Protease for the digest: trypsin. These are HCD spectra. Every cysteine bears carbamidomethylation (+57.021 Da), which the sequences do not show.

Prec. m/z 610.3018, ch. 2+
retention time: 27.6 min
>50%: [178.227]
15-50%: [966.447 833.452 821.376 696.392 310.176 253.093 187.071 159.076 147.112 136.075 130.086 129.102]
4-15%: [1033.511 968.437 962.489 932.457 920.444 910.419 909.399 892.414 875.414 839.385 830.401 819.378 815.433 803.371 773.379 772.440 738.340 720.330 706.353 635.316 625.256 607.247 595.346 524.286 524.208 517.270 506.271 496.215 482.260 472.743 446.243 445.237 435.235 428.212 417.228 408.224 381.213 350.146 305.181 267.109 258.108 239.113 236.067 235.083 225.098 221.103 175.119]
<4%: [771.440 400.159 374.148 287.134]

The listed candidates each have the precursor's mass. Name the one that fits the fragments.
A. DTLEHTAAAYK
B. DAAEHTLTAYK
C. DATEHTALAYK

B.

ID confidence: firm
Explained peaks: {"y1-H2O": 129.102, "y1-NH3": 130.086, "imm(Y)": 136.075, "y1": 147.112, "a2": 159.076, "b2": 187.071, "internal-HT-H2O": 221.103, "internal-HT": 239.113, "b3": 258.108, "internal-EH": 267.109, "y2": 310.176, "y3": 381.213, "y7-H2O²⁺": 408.224, "y7²⁺": 417.228, "y8-H2O²⁺": 472.743, "y4": 482.260, "a5": 496.215, "y9²⁺": 517.270, "b5": 524.208, "y5": 595.346, "b6-H2O": 607.247, "b6": 625.256, "y6": 696.392, "b7-H2O": 720.330, "b7": 738.340, "y7-H2O": 815.433, "b8-H2O": 821.376, "y7": 833.452, "b8": 839.385, "b9-H2O": 892.414, "b9": 910.419, "y8": 962.489}